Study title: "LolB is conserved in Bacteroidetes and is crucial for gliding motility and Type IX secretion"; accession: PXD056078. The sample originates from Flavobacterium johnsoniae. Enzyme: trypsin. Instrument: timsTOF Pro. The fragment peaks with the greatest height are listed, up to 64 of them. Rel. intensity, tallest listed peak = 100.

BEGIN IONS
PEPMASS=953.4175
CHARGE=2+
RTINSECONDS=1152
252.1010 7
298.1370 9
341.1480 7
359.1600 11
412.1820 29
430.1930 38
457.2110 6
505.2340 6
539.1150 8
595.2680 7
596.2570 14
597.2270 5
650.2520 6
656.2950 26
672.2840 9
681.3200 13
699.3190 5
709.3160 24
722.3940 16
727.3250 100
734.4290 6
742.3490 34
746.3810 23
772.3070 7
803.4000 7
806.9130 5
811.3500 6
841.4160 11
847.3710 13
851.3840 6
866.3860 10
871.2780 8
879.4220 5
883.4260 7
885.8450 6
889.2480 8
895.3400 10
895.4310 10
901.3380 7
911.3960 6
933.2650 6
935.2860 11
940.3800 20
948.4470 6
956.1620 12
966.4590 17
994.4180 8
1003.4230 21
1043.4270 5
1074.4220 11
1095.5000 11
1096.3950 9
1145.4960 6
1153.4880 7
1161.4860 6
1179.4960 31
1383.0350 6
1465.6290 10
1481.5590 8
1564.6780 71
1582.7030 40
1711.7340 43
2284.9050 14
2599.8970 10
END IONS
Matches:
1. AEGTAPEAPAAESESTTEAS | probable, 90%
Elemental formula: C76H120N20O37
Intensity explained: 46%
Bonds covered: 8 of 19
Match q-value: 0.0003
Protein: Large ribosomal subunit protein bL17 (rplQ, A5FN14)
Location: 143-162
Species: Flavobacterium johnsoniae
Observed mass: 1904.820 Da
Peptide ends: one end was not made by the enzyme
Matched peaks:
* 595.2680 = y6
* 811.3500 = y8 +SE
* 940.3800 = y9 +E
* 1179.4960 = y12 +PAA
* 359.1600 = b4
* 430.1930 = b5 +A
* 656.2950 = b7 +PE
* 727.3250 = b8 +A
* 895.4310 = b10 +PA
* 966.4590 = b11 +A
* 1095.5000 = b12 +E
* 1161.4860 = y12-18
* 341.1480 = b4-18
* 412.1820 = b5-18
* 709.3160 = b8-18
* 948.4470 = b11-18
* 1582.7030 = b17-18
* 1711.7340 = b18-18